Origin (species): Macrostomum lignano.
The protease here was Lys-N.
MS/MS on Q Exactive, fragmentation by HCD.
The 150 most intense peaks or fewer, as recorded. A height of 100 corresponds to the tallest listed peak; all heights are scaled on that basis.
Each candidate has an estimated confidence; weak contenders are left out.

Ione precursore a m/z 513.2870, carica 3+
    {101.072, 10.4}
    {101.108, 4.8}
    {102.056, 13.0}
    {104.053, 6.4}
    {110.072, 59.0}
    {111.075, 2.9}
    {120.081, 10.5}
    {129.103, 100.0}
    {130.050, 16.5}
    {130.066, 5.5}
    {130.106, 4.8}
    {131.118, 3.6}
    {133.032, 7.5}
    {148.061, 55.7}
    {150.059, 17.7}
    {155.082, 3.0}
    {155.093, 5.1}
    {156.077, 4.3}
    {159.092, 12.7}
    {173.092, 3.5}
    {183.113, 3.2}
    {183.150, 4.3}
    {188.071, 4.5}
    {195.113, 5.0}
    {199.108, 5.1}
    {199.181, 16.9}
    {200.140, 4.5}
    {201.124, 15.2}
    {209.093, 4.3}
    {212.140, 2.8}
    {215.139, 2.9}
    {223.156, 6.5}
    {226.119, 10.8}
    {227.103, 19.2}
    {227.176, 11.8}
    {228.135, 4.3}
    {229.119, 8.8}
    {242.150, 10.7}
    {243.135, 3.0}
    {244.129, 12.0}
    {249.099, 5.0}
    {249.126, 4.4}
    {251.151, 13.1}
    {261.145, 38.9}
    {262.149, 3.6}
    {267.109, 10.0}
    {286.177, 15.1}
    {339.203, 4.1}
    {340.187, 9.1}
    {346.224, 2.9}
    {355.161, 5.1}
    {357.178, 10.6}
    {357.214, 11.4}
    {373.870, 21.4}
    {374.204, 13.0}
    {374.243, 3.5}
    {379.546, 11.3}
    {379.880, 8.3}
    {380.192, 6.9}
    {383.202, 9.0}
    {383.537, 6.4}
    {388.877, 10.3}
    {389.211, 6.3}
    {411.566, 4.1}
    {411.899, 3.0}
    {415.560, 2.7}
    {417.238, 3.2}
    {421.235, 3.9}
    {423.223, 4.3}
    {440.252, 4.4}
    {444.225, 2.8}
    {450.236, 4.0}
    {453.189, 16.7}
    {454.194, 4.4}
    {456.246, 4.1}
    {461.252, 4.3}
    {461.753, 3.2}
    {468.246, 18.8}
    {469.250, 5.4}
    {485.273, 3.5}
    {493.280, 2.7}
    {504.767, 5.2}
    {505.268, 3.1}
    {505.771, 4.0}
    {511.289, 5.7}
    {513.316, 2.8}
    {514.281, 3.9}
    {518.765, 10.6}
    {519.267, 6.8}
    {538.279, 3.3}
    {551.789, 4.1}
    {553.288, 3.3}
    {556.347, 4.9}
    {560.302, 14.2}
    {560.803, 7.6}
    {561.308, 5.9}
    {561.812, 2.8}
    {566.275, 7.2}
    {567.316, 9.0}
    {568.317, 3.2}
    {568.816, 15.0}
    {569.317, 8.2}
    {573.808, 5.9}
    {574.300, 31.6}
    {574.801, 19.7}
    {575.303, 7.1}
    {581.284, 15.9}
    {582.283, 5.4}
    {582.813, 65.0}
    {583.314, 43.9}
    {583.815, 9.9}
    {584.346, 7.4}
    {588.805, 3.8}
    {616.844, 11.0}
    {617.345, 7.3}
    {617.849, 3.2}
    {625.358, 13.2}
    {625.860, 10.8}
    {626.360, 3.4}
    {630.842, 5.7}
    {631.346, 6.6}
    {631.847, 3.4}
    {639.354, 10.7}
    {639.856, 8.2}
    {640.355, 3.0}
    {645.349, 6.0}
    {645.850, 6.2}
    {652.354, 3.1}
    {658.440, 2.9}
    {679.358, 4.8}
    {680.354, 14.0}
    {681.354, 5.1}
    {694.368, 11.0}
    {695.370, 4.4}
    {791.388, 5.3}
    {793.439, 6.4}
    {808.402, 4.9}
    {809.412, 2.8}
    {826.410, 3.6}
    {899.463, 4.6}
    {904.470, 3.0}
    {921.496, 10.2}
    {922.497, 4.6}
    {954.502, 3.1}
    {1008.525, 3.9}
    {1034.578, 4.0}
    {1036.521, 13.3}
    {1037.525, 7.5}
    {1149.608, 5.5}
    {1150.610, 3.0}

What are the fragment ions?
148.061 y(1) +E; 261.145 y(2) +L; 511.289 y(4) +HL; 826.410 y(6) +WE; 954.502 y(7) +K; 244.129 b(2) +KD; 357.214 b(3) +L; 485.273 b(4) +Q; 584.346 b(5) +V; 582.813 b(9)++; 639.354 b(10)++ +L; 130.050 y(1)-H2O; 243.135 y(2)-H2O; 493.280 y(4)-H2O; 808.402 y(6)-H2O; 226.119 b(2)-H2O; 227.103 b(2)-NH3; 339.203 b(3)-H2O; 340.187 b(3)-NH3; 468.246 b(4)-NH3; 567.316 b(5)-NH3; 573.808 b(9)-H2O++; 574.300 b(9)-NH3++; 630.842 b(10)-NH3++; 101.108 a(1); 556.347 a(5); 357.178 int. DLQ; 380.192 int. EHL; 444.225 int. KWE; 453.189 int. WEH; 456.246 int. DLQV; 566.275 int. WEHL; 581.284 int. KWEH; 101.072 imm. Q; 102.056 imm. E; 110.072 imm. H; 159.092 imm. W; 111.075 imm. H iso1; 262.149 y(2) iso1; 454.194 int. WEH iso1; 469.250 b(4)-NH3 iso1; 568.317 b(5)-NH3 iso1; 574.801 b(9)-NH3++ iso1; 575.303 b(9)-NH3++ iso2; 582.283 int. KWEH iso1; 583.314 b(9)++ iso1; 583.815 b(9)++ iso2; 631.346 b(10)-NH3++ iso1; 631.847 b(10)-NH3++ iso2; 639.856 b(10)++ iso1; 640.355 b(10)++ iso2; 809.412 y(6)-H2O iso1

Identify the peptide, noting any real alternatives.
KDLQVKWEHLLE (confidence 0.99)

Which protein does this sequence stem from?
SH3 domain-containing protein (BOX15_Mlig018154g1, A0A267GU25), residues 556 to 567; it is shared, with other genes numbering 2.

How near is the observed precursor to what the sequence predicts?
Expected m/z 513.2840; deviation +5.9 ppm.

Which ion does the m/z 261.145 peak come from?
m/z 261.145, ion y(2), the last 2 residues (LE), charge 1+.

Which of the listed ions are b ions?
b2, b3, b4, b5, b9 and b10.